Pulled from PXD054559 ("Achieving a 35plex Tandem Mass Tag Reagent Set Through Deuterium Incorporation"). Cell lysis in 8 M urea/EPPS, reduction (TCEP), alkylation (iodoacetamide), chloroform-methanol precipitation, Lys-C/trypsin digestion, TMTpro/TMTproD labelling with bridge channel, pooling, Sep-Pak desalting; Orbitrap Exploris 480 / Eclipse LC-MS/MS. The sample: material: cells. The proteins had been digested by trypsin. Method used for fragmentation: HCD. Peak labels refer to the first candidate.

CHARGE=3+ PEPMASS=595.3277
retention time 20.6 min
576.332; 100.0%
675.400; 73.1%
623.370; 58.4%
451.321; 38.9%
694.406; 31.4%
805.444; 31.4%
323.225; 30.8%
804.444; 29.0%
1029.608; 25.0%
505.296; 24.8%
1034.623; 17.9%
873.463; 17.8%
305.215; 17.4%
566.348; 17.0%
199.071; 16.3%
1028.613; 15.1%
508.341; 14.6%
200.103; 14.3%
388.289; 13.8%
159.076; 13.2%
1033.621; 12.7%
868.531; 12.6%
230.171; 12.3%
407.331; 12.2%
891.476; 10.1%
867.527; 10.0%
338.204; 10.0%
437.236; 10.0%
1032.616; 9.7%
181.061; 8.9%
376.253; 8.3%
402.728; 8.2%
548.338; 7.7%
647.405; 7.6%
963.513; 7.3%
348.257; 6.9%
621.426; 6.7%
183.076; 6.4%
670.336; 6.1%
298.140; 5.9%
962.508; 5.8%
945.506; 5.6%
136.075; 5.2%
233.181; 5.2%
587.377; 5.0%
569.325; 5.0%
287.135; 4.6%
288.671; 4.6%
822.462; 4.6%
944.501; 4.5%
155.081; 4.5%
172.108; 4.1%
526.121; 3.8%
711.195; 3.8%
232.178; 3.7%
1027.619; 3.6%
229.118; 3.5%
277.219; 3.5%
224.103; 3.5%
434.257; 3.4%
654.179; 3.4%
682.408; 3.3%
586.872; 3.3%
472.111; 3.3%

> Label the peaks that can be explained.
451.321 y1 +K[TMTpro], 566.348 y2 +D, 623.370 y3 +G, 694.406 y4 +A, 822.462 y5 +Q, 376.253 b1 +[TMTpro]-A, 505.296 b2 +E, 576.332 b3 +A, 675.400 b4 +V, 804.444 b5 +E, 891.476 b6 +S, 962.508 b7 +A, 805.444 y5-NH3, 402.728 y5-H2O(2+), 963.513 y7-NH3, 873.463 b6-H2O, 944.501 b7-H2O, 348.257 a1, 548.338 a3, 647.405 a4, 159.076 internal SA, 172.108 internal AQ-CO, 200.103 internal AQ, 229.118 internal VE, 287.135 internal SAQ, 305.215 cleaved tag

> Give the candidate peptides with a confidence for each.
[TMTpro]-AEAVESAQAGDK[TMTpro]
Probability: 99%

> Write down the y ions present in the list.
y1, y2, y3, y4 and y5.

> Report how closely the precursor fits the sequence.
The calculated m/z comes out at 595.3276, for an error of +0.2 ppm.

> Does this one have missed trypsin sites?
No missed sites.